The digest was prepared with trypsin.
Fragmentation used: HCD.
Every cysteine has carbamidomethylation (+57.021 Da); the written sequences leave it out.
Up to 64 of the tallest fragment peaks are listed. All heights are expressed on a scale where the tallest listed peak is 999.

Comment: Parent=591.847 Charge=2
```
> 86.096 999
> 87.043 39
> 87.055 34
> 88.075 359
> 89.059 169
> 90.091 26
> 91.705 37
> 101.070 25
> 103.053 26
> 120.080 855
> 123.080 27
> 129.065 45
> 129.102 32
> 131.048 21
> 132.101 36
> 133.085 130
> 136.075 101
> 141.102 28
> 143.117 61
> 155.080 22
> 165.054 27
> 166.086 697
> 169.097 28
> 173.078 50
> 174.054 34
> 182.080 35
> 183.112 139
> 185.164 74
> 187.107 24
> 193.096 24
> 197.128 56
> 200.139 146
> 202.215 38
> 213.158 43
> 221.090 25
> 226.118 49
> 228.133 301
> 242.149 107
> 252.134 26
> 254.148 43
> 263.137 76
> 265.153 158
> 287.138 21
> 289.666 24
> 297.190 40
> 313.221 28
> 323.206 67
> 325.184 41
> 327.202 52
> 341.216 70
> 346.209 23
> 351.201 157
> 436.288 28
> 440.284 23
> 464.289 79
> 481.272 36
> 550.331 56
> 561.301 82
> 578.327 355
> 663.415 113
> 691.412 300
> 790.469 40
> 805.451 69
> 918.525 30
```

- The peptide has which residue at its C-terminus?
  F, phenylalanine.

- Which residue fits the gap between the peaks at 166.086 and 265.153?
  The spacing comes out at 99.067. That corresponds to valine (V), residue mass 99.068.

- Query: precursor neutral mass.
  1181.679 Da, which is the difference m/z − 1.00728 multiplied by 2.

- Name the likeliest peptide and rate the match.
  AGVPPGVINIVF (0.99)

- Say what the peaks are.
  86.096 (imm(L/I)) | 87.055 (imm(N)) | 101.070 (a2+) | 120.080 (imm(F)) | 129.065 (b2+) | 155.080 (int PG) | 166.086 (y1+) | 185.164 (int VI-CO) | 197.128 (int VP) | 200.139 (a3+) | 213.158 (int VI) | 228.133 (b3+) | 252.134 (int PPG) | 254.148 (int GVP) | 265.153 (y2+) | 297.190 (a4+) | 325.184 (b4+) | 327.202 (int VIN) | 341.216 (int INI) | 351.201 (int GVPP) | 440.284 (int VINI) | 481.272 (int PGVIN) | 550.331 (a7+) | 578.327 (b7+) | 663.415 (a8+) | 691.412 (b8+) | 805.451 (b9+)

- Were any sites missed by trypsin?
  No missed sites.